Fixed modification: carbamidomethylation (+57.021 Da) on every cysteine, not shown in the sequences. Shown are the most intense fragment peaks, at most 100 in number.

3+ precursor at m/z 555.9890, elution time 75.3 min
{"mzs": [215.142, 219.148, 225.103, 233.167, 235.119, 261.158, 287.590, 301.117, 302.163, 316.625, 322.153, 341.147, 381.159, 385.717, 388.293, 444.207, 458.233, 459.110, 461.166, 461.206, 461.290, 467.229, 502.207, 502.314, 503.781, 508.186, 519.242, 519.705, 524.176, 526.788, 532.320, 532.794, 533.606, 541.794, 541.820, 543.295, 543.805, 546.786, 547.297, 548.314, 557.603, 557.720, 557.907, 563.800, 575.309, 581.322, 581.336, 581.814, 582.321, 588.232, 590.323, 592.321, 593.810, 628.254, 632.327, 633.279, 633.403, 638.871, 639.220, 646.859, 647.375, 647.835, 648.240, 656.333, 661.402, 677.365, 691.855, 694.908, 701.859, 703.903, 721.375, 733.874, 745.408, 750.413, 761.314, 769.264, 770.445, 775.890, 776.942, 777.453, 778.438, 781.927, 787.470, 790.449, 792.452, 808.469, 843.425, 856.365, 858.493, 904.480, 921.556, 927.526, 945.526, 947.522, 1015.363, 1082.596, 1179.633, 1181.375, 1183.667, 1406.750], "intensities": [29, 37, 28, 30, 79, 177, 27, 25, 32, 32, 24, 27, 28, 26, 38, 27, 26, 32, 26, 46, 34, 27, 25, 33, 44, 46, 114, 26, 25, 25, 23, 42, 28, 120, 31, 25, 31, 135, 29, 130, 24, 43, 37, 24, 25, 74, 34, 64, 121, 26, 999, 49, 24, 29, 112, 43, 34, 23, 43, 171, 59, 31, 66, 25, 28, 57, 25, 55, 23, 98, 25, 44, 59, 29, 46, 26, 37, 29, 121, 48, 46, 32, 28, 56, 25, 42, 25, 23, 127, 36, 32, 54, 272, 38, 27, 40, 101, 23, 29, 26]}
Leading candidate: IFLIPHSLLLGEGEK (0.99)
Elemental formula: C79H128N18O21
Mass error: -3.0 ppm
Share of listed intensity explained: 52%
Bond coverage: 10 of 14
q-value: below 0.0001
Neutral mass: 1664.945 Da
Labelled peaks:
a2 233.167
int(PH) 235.119
b2 261.158
int(PHS) 322.153
y4-18 444.207
b8^2 461.290
y5-17 502.207
y5 519.242
y10-18^2 532.794
y10^2 541.794
y11-18^2 581.322
y11-17^2 581.814
y11^2 590.323
y6 632.327
y12^2 646.859
int(PHSLLL) 661.402
y7 745.408
y14^2 776.942
b7-18 790.449
b7 808.469
y8 858.493
b8 921.556
y9-18 927.526
y9 945.526
y10 1082.596
y11 1179.633

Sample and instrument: The biological source of the sample is Adineta vaga. Conditions of this sample: material: whole animal soluble protein extract. enzyme=trypsin. Spectrometer: timsTOF Pro.